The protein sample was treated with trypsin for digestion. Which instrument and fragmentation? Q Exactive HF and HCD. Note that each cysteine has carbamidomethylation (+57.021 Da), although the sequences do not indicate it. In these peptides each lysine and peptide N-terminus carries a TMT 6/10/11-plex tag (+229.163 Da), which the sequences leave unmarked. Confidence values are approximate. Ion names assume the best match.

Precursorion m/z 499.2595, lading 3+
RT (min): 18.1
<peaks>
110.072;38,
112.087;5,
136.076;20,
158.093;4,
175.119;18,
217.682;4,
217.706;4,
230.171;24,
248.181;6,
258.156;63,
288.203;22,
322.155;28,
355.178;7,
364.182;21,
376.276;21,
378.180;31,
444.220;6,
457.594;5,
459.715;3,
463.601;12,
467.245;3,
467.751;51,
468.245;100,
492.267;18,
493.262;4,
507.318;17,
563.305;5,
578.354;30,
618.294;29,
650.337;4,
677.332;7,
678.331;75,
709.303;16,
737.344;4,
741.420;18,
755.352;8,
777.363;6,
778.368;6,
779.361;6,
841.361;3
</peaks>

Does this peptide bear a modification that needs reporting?
Yes, it is modified: deamidation on N4.

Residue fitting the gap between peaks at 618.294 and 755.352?
Spacing 137.058 -> histidine (H), residue mass 137.059.

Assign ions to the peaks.
376.276 is y1; 507.318 is y2; 578.354 is y3; 741.420 is y4; 618.294 is b4; 755.352 is b5; 378.180 is b5++; 459.715 is b6++; 737.344 is b5-H2O; 110.072 is imm. H; 136.076 is imm. Y; 230.171 is intact tag

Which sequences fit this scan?
ESGN[+0.9840]HYAMK
Conf.: probable

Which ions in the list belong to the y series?
y1, y2, y3 and y4.

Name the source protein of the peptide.
cAMP-dependent protein kinase catalytic subunit alpha (Prkaca, P27791), residues 65 to 73.

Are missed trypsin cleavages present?
No.

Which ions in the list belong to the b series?
b4, b5 and b6.